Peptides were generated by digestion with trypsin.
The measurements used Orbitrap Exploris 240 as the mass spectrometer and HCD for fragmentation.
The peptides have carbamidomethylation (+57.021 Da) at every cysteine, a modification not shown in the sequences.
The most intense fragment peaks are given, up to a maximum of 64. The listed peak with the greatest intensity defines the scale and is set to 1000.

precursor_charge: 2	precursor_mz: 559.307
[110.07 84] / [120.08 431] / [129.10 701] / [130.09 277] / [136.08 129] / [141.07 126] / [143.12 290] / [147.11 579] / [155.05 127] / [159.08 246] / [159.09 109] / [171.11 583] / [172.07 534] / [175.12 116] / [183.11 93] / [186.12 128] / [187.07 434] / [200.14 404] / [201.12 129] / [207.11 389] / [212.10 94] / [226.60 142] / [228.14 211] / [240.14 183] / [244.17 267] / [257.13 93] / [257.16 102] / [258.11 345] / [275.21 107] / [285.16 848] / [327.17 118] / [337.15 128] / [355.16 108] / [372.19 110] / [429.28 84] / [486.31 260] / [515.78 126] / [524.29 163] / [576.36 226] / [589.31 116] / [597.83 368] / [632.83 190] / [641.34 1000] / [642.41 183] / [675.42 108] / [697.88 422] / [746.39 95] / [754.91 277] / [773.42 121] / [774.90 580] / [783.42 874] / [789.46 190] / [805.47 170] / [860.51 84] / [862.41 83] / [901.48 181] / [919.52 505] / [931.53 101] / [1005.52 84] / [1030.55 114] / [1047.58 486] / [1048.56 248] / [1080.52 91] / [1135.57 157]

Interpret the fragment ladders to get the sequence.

For precursor m/z 559.307 and charge 2+: neutral mass 1116.599 Da.

Start at 19.018 (water plus a proton) and follow the y series from the C-terminus:
y1 147.11: +128.09 = K
y2 244.17: +97.06 = P
y4 429.28: +185.11 = a gap (could be G + K, in either order)
y5 576.36: +147.08 = F
y6 675.42: +99.06 = V
y7 789.46: +114.04 = N
y8 860.51: +71.05 = A
y9 931.53: +71.02 = A
Beyond the last y ion, up to the whole peptide (MH+): 186.08 = a gap (could be W, or A + D, or E + G, in either order)

b ladder (N-terminus first), start = proton (1.007):
b? 187.07: +186.06 = a gap (could be W, or A + D, or E + G, in either order)
b? 258.11: +71.04 = A

What the steps support is <186.06>AANVF<185.11>PK; they leave the rest open.

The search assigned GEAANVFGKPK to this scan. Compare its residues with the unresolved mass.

GE weighs 186.064, for the gap of 186.06.
GK weighs 185.116, for the gap of 185.11.
The peptide's calculated mass is 1116.593 Da.

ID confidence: 0.99
Peaks accounted for: 120.08 [imm. F], 129.10 [y1-18], 130.09 [y1-17], 147.11 [y1], 159.08 [a2], 187.07 [b2], 244.17 [y2], 257.13 [AAN internal], 258.11 [b3], 285.16 [ANV internal], 429.28 [y4], 576.36 [y5], 675.42 [y6], 789.46 [y7], 860.51 [y8], 931.53 [y9]